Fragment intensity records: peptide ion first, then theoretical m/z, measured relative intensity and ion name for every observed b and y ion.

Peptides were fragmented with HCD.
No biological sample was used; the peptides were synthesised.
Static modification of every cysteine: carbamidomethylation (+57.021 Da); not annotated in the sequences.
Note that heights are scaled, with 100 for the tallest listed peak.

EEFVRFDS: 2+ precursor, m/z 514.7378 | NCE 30
524.246 100 "y4"
770.383 95 "y6"
623.315 61 "y5"
106.050 24 "y1"
259.092 23 "b2"
221.077 12 "y2"
385.695 11 "y6^2"
661.330 6 "b5"
899.426 6 "y7"
368.145 3 "y3"
406.161 3 "b3"
923.426 3 "b7"
404.703 2 "b6^2"

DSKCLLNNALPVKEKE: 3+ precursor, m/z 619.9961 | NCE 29
729.414 100 "y6"
365.211 34 "y6^2"
508.745 34 "b9^2"
473.227 28 "b8^2"
1016.483 13 "b9"
842.498 12 "y7"
533.293 11 "y4"
148.060 7 "y1"
604.276 7 "b5"
717.360 7 "b6"
764.414 7 "y13^2"
276.155 5 "y2"
421.753 5 "y7^2"
831.403 5 "b7"
405.198 4 "y3"
416.205 4 "b7^2"
632.361 4 "y5"
913.535 4 "y8"
945.446 4 "b8"
571.314 3 "y10^2"
203.066 2 "b2"
491.192 2 "b4"
565.287 2 "b10^2"
627.856 2 "y11^2"
684.398 2 "y12^2"
828.461 2 "y14^2"
855.964 2 "b15^2"
1027.578 2 "y9"
1129.567 2 "b10"
331.161 1 "b3"
514.293 1 "y9^2"

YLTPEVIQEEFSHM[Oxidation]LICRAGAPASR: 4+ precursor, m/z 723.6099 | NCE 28
838.746 100 "y22^3"
277.155 75 "b2"
872.428 51 "y23^3"
1038.491 31 "y18^2"
763.381 28 "y20^3"
378.202 24 "b3"
730.358 21 "y19^3"
974.462 21 "y17^2"
1095.033 15 "y19^2"
806.395 14 "y21^3"
703.366 13 "b6"
845.419 13 "y15^2"
728.369 11 "y13^2"
771.885 10 "y14^2"
909.941 10 "y16^2"
175.119 8 "y1"
586.322 8 "y11^2"
1144.567 8 "y20^2"
692.663 7 "y18^3"
659.840 6 "y12^2"
333.188 3 "y3"
473.238 3 "y9^2"
514.926 3 "y14^3"
529.780 3 "y10^2"
558.299 3 "y6"
606.963 3 "y16^3"
910.123 3 "y24^3"
1058.552 3 "y10"
1209.089 3 "y21^2"
1257.615 3 "y22^2"

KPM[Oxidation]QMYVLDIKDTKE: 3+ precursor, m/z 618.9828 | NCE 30
795.353 100 "b6"
894.421 90 "b7"
367.208 86 "y6^2"
632.289 86 "b5"
148.060 71 "y1"
848.436 71 "y7"
620.325 67 "y5"
739.873 67 "b12^2"
377.203 62 "y3"
961.520 52 "y8"
733.409 38 "y6"
1122.532 38 "b9"
481.264 33 "y8^2"
492.230 33 "y4"
618.312 33 "b10^2"
398.180 29 "b6^2"
854.444 29 "b14^2"
501.249 24 "b4"
863.923 19 "y14^2"
276.155 14 "y2"
424.722 14 "y7^2"
447.714 14 "b7^2"
790.397 14 "b13^2"
1060.589 14 "y9"
310.666 10 "y5^2"
530.798 10 "y9^2"
1007.505 10 "b8"
1235.616 10 "b10"
226.155 5 "b2"
316.648 5 "b5^2"

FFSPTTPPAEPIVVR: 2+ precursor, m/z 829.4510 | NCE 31
977.578 100 "y9"
489.293 50 "y9^2"
880.525 20 "y8"
1276.726 14 "y12"
583.393 12 "y5"
1078.625 10 "y10"
295.144 8 "b2"
638.867 6 "y12^2"
1179.673 6 "y11"
1363.758 6 "y13"
440.766 5 "y8^2"
382.176 4 "b3"
539.816 3 "y10^2"
175.119 2 "y1"
681.324 2 "b6"
712.435 2 "y6"
783.472 2 "y7"
682.383 1 "y13^2"

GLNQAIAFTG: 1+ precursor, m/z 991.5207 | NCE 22
815.441 100 "b8"
597.336 88 "b6"
668.373 76 "b7"
916.489 59 "b9"
484.251 48 "b5"
579.314 14 "y6"
508.277 9 "y5"
413.214 6 "b4"
707.372 4 "y7"
821.415 4 "y8"
285.156 3 "b3"
324.155 2 "y3"
395.193 1 "y4"

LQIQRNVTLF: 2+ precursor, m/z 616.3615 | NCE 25
953.553 100 "b8"
990.573 78 "y8"
242.150 73 "b2"
279.170 73 "y2"
477.280 71 "b8^2"
852.505 54 "b7"
533.822 31 "b9^2"
877.489 27 "y7"
166.086 25 "y1"
426.756 20 "b7^2"
1066.637 19 "b9"
380.218 16 "y3"
749.430 14 "y6"
355.234 11 "b3"
753.437 8 "b6"
639.394 6 "b5"
377.222 5 "b6^2"
495.790 4 "y8^2"
483.293 3 "b4"
559.819 3 "y9^2"
1118.632 3 "y9"
479.286 1 "y4"

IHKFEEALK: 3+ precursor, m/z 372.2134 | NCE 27
501.274 100 "y8^2"
736.388 33 "y6"
147.113 28 "y1"
855.436 16 "b7"
432.745 14 "y7^2"
864.483 14 "y7"
251.150 13 "b2"
428.222 12 "b7^2"
460.277 12 "y4"
260.197 11 "y2"
331.234 11 "y3"
589.319 6 "y5"
484.764 3 "b8^2"
328.182 2 "b5^2"
379.245 2 "b3"
392.703 2 "b6^2"
655.356 2 "b5"
784.399 2 "b6"
526.314 1 "b4"

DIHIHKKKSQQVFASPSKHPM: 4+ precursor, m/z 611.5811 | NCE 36
247.111 100 "y2"
366.177 61 "b3"
348.679 57 "y6^2"
696.350 57 "y6"
721.915 40 "b12^2"
384.170 25 "y3"
481.612 25 "b12^3"
672.381 22 "b11^2"
783.382 22 "y7"
830.968 21 "b14^2"
854.419 21 "y8"
392.195 20 "y7^2"
479.261 20 "b4"
554.314 15 "b14^3"
795.449 15 "b13^2"
530.635 14 "b13^3"
599.297 14 "y5"
1001.487 13 "y9"
874.484 12 "b15^2"
583.325 11 "b15^3"
616.320 11 "b5"
733.071 10 "b19^3"
448.590 8 "b11^3"
229.118 6 "b2"
500.806 6 "b8^2"
655.688 6 "y17^3"
693.382 6 "y18^3"
739.069 6 "y19^3"
372.711 5 "b6^2"
405.903 5 "b10^3"
744.415 5 "b6"
240.134 4 "b4^2"
765.422 4 "b20^3"
786.404 4 "y14^2"
1030.574 4 "b18^2"
150.058 3 "y1"
512.265 3 "y4"
308.664 2 "b5^2"
427.713 2 "y8^2"
436.759 2 "b7^2"
544.322 2 "b9^2"